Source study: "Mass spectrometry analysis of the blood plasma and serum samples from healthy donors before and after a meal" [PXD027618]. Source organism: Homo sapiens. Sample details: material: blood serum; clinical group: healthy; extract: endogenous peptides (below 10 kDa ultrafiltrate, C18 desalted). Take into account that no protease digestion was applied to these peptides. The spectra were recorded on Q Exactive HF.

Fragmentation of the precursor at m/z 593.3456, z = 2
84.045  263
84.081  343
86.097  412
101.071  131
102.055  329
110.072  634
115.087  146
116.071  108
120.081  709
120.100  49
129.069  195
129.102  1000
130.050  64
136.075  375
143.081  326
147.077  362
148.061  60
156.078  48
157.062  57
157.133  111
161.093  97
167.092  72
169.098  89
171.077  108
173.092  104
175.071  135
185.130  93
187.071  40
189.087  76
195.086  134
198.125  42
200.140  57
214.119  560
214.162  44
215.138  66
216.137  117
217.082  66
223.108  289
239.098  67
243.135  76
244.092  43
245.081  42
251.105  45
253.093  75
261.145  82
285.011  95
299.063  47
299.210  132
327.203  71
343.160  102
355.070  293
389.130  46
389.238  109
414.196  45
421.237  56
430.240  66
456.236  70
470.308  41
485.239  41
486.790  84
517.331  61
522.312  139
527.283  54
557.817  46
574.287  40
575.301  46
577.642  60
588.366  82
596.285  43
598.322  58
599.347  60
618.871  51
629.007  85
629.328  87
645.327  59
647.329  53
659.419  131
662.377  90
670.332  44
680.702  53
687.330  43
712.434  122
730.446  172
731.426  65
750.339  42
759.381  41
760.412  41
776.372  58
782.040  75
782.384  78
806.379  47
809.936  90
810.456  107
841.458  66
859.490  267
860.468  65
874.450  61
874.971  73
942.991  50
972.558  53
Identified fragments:
y1 +E: 148.061
y2 +L: 261.145
y3 +K: 389.238
y4 +K: 517.331
y5 +A: 588.366
y6 +A: 659.419
y7 +A: 730.446
y8 +E: 859.490
y8²⁺: 430.240
y9 +I: 972.558
y9²⁺: 486.790
y10²⁺ +A: 522.312
y11²⁺ +A: 557.817
b2 +AA: 143.081
b3 +A: 214.119
b4 +I: 327.203
b6 +EA: 527.283
b7 +A: 598.322
y1-H2O: 130.050
y2-H2O: 243.135
y7-H2O: 712.434
y8-H2O²⁺: 421.237
a2: 115.087
a4: 299.210
EAAA internal: 343.160
E-H2O immonium: 84.045
K-NH3 immonium: 84.081
L/I immonium: 86.097
E immonium: 102.055
Candidate sequences:
#1 AAAIEAAAKKLE: 99%
Chemical formula: C52H92N14O17
Theoretical neutral mass: 1184.6765 Da
Error: +0.1 ppm
Explained intensity: 35%
Bond coverage: 11 of 11
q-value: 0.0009
Taxon: Homo sapiens
Precursor neutral mass: 1184.677 Da
Residues the ladder does not order: none